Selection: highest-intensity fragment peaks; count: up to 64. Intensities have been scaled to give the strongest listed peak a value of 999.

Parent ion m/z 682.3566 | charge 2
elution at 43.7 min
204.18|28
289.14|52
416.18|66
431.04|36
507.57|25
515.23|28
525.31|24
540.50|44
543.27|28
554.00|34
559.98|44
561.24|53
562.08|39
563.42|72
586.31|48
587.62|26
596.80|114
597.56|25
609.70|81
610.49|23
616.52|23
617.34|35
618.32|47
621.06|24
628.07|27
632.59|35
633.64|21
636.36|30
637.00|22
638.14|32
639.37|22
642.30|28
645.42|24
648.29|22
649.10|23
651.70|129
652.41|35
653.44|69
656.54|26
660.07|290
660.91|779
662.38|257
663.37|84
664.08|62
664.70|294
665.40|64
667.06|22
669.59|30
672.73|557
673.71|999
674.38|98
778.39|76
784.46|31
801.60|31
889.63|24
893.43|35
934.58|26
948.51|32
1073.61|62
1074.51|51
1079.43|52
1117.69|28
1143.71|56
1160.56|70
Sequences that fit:
- [Carbamyl]-KLWDSKFPDGK (70%)
Precursor neutral mass: 1362.699 Da
Matched peaks:
673.71 → parent-18^2+
596.80 → y10^2+
674.38 → y6-17
609.70 → b10^2+
778.39 → y7
563.42 → y5
1160.56 → b9
416.18 → y4
1079.43 → y9
586.31 → b4
893.43 → y8
948.51 → b7
784.46 → b6-17
204.18 → y2

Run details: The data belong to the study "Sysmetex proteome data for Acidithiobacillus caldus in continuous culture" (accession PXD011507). Species: Acidithiobacillus caldus. The sample: strain: DSM 8584; genome: GCF_000175575.2; setting: axenic continuous culture, 38 °C; medium: Mackintosh basal salt medium with 5 mM potassium tetrathionate, pH 2.0. The digesting enzyme was trypsin. Fragmentation: CID; instrument: LTQ Orbitrap Elite. The fragment scans are low resolution (about ±0.5 m/z).